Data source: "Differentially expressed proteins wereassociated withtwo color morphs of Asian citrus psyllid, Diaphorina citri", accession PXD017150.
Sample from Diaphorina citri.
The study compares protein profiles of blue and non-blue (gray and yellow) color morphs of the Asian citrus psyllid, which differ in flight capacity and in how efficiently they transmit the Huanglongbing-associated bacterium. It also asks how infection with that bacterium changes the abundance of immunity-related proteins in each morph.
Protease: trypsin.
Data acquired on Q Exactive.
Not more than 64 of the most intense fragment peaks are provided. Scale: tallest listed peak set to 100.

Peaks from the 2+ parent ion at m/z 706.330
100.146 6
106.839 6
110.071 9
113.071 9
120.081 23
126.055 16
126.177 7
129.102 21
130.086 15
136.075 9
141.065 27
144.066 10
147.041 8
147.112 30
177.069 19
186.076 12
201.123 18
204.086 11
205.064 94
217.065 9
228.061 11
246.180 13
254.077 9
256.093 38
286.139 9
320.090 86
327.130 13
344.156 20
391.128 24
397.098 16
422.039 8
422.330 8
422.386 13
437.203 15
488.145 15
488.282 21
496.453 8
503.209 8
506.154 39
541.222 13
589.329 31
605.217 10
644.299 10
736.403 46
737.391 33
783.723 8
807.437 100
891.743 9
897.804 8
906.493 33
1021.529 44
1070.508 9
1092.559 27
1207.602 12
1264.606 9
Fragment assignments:
147.112 → y1 +K
246.180 → y2 +V
488.282 → y4 +NQ
589.329 → y5 +T
736.403 → y6 +F
807.437 → y7 +A
906.493 → y8 +V
1021.529 → y9 +D
1092.559 → y10 +A
1207.602 → y11 +D
1264.606 → y12 +G
205.064 → b2 +M(+15.99)G
320.090 → b3 +D
391.128 → b4 +A
506.154 → b5 +D
605.217 → b6 +V
129.102 → y1-H2O
130.086 → y1-NH3
141.065 → b2-CH4SO
256.093 → b3-CH4SO
327.130 → b4-CH4SO
488.145 → b5-H2O
541.222 → b6-CH4SO
177.069 → a2
286.139 → int ADV
344.156 → int TNQ
120.081 → imm(F)
Possible peptides:
- M(+15.99)GDADVAFTNQVK: 99%
Modifications: oxidation on M1
Chemical formula: C59H94N16O22S
Calculated monoisotopic mass: 1410.6449 Da
Matched intensity: 73%
Cleavages seen: 11 of 12
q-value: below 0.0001
Neutral mass: 1410.645 Da
Residues whose order the peaks leave open: N10-Q11